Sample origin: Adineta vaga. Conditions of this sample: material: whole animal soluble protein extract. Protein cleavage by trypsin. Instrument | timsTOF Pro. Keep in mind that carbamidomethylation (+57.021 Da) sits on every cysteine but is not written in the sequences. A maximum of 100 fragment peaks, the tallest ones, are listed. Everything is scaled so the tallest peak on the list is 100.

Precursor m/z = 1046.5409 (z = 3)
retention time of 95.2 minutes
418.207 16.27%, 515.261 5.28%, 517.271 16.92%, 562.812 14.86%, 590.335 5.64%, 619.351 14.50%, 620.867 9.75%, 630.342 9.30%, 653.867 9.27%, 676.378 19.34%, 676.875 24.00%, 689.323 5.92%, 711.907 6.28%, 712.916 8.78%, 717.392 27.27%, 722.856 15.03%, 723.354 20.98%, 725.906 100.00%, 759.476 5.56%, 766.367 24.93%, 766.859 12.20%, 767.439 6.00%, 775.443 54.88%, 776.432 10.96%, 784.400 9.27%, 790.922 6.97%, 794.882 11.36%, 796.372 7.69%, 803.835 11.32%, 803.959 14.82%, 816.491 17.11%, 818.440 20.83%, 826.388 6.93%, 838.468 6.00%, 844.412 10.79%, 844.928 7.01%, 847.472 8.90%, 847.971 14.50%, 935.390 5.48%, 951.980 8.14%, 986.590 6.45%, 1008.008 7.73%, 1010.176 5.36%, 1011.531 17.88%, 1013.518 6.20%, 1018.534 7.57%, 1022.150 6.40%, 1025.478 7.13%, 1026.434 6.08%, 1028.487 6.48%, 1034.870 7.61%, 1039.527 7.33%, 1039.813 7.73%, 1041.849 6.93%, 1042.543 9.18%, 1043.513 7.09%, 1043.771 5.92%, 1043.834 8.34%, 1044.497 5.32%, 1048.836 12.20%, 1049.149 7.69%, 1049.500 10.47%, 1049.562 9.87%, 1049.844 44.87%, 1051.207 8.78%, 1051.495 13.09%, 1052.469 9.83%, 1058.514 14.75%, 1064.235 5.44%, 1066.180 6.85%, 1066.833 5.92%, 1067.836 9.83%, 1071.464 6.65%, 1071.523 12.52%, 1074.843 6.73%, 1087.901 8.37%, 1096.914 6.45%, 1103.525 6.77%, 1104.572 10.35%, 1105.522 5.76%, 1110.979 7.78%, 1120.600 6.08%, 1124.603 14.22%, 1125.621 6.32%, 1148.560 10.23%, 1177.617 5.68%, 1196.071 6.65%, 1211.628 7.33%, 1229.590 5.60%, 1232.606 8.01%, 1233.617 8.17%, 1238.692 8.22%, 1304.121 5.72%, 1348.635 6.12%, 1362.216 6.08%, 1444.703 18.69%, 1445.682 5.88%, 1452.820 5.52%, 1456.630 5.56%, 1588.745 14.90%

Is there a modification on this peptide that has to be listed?
None to report.

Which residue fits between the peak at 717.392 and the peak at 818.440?
The gap comes to 101.048. The residue that fits is threonine (T), residue mass 101.048.

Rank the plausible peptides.
HYIEQINLILNVVGSPDEGDLTSIVNER (prob. 0.99)

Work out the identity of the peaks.
ion	m/z
y3+	418.207
y9-NH3++	515.261
y4+	517.271
b9++	562.812
b10++	619.351
b11++	676.378
b11++ 13C	676.875
y6+	717.392
y13++	722.856
y13++ 13C	723.354
b12++	725.906
y14++	766.367
b13++	775.443
b6+	784.400
y15++	794.882
b14++	803.959
y7+	818.440
b15-H2O++	838.468
y16++	844.412
b15++	847.472
b15++ 13C	847.971
b8+	1011.531
y21++	1120.600
b9+	1124.603
y22++	1177.617
y11+	1232.606
y11+ 13C	1233.617
y13+	1444.703
y15+	1588.745

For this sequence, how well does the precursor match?
Referenced to the computed m/z of 1046.5420, the error is -1.0 ppm.

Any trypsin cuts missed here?
No missed sites.